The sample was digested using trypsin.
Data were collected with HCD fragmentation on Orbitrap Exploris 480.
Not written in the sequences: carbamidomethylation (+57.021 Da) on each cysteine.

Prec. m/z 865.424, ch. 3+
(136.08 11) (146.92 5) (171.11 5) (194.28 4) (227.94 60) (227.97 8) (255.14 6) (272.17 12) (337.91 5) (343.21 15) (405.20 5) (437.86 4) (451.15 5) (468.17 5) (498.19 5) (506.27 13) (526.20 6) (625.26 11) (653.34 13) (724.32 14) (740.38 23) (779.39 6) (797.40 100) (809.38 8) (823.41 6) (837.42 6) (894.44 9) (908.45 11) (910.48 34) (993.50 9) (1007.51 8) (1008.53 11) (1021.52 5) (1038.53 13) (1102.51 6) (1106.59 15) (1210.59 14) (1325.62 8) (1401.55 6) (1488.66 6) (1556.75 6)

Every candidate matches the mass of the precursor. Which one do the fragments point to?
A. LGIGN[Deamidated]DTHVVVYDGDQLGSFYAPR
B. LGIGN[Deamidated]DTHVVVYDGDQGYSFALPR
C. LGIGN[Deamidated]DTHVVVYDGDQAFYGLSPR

Answer: A, LGIGN[Deamidated]DTHVVVYDGDQLGSFYAPR. Ion types: b and y; matched: 18 for A, 13 for B and 13 for C.

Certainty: 0.90
Fragment matches: 136.08 is immonium Y, 171.11 is b2, 255.14 is y2-NH3, 272.17 is y2, 343.21 is y3, 405.20 is b8 2+, 451.15 is internal YDGD, 506.27 is y4, 653.34 is y5, 740.38 is y6, 779.39 is y7-H2O, 797.40 is y7, 809.38 is b8, 908.45 is b9, 910.48 is y8, 1007.51 is b10, 1021.52 is y9-NH3, 1038.53 is y9, 1106.59 is b11, 1210.59 is y11, 1325.62 is y12, 1488.66 is y13, 1556.75 is b15